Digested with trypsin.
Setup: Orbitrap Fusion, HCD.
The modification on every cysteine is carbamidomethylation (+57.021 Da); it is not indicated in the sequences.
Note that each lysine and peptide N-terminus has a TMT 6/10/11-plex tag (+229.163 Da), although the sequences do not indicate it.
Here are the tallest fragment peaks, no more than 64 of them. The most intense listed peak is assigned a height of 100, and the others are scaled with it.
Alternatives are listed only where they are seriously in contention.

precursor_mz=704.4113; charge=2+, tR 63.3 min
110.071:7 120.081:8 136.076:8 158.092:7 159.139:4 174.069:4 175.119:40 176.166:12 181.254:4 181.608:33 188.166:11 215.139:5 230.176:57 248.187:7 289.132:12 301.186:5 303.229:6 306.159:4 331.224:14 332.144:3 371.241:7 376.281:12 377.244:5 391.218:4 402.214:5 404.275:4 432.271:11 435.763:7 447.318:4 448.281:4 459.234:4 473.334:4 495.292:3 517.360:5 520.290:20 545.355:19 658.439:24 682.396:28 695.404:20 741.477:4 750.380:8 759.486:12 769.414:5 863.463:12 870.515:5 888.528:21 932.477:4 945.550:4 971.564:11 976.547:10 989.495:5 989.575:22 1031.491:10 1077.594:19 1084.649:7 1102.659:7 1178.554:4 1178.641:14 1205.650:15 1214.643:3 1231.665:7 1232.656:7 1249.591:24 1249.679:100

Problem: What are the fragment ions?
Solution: 175.119 y1 +R | 306.159 y2 +M | 520.290 y4 +TL | 750.380 y6 +TE | 863.463 y7 +L | 976.547 y8 +L | 1077.594 y9 +T | 331.224 b1 +T | 432.271 b2 +T | 545.355 b3 +L | 658.439 b4 +L | 759.486 b5 +T | 888.528 b6 +E | 989.575 b7 +T | 1102.659 b8 +L | 158.092 y1-NH3 | 289.132 y2-NH3 | 402.214 y3-NH3 | 741.477 b5-H2O | 870.515 b6-H2O | 971.564 b7-H2O | 1084.649 b8-H2O | 303.229 a1 | 404.275 a2 | 517.360 a3 | 695.404 prec-H2O(2+) | 215.139 int(TL) | 332.144 int(TET)

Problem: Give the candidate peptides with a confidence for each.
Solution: TTLLTETLMR
Probability correct: 99%
Other possibilities: none found

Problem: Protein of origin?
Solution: Hydrogenase maturation factor HypB (hypB, P0AAN3), residues 118 to 127.

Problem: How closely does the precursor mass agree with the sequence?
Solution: Against the calculated m/z of 704.4076, the error is +5.3 ppm.

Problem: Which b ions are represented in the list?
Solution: b1, b2, b3, b4, b5, b6, b7 and b8.

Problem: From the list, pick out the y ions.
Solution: y1, y2, y4, y6, y7, y8 and y9.